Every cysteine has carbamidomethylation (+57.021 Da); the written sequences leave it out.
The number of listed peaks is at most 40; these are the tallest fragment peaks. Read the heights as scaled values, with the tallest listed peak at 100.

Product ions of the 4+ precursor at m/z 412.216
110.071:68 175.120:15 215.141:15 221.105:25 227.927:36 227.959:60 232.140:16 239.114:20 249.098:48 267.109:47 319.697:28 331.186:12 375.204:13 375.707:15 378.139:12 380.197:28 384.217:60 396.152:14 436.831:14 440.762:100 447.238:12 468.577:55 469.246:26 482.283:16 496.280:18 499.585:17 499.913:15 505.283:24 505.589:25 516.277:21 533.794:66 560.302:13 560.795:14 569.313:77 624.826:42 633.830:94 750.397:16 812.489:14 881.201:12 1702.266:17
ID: LEHEAGEIERLHGR
Certainty: very high
Alternative assignments: none close
Chemical formula: C69H112N24O23
Calculated mass: 1644.8332 Da
Intensity explained: 73%
Source protein: 17beta-estradiol 17-dehydrogenase (LOC110347267, A0AAX6SCH5)
Taxon: Heterocephalus glaber
Fragment ions:
175.120 y1
232.140 y2
482.283 y4
319.697 y5++
384.217 y6++
440.762 y7++
505.283 y8++
533.794 y9++
569.313 y10++
633.830 y11++
468.577 y12+++
380.197 b3
750.397 y6-NH3
375.707 y6-NH3++
496.280 y8-H2O++
560.302 y10-H2O++
560.795 y10-NH3++
624.826 y11-H2O++
215.141 a2
239.114 internal-EH-CO
249.098 internal-EH-H2O
267.109 internal-EH
396.152 internal-EHE
110.071 imm(H)

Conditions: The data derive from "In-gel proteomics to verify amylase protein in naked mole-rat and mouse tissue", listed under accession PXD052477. The study's record names Mus musculus and Heterocephalus glaber. Sample conditions: extract: in-gel tryptic digest. The proteins underwent trypsin digestion. Instrument: Orbitrap Exploris 480; fragmentation: HCD.